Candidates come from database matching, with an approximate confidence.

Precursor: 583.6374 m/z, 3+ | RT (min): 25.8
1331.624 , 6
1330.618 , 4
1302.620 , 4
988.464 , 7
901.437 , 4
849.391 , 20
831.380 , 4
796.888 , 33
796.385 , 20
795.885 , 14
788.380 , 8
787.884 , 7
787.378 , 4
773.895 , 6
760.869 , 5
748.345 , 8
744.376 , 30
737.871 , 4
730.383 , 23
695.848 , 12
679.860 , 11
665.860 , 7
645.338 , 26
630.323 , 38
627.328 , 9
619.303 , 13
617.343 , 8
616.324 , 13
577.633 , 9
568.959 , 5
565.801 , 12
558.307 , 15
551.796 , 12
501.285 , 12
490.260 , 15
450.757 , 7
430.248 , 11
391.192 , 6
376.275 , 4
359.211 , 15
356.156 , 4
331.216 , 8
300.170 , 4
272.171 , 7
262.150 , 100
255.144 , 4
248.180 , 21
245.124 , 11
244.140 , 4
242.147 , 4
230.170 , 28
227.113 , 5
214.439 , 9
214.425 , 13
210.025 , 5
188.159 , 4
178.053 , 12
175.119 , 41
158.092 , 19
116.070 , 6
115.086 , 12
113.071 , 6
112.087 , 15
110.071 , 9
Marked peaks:
175.119  y1 +R
262.150  y2 +S
391.192  y3 +E
490.260  y4 +V
619.303  y5 +E
748.345  y6 +E
849.391  y7 +T
695.848  y13²⁺
359.211  b1 +(+229.16)-E
430.248  b2 +A
501.285  b3 +A
558.307  b4 +G
645.338  b5 +S
450.757  b7²⁺ +VR
565.801  b9²⁺ +TE
630.323  b10²⁺ +E
679.860  b11²⁺ +V
744.376  b12²⁺ +E
158.092  y1-NH3
244.140  y2-H2O
245.124  y2-NH3
831.380  y7-H2O
988.464  y8-NH3
1302.620  y12-NH3
627.328  b5-H2O
331.216  a1
617.343  a5
577.633  precursor-H2O³⁺
112.087  imm R-NH3
230.170  tag ion
Call: (+229.16)-EAAGSVRTEEVESR
Estimated probability: 99%
Mods: a TMT 6/10/11-plex tag on the N-terminus
Calculated monoisotopic mass: 1747.8903 Da
Backbone bonds with an ion: 12 of 13
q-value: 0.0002

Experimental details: Digestion: trypsin.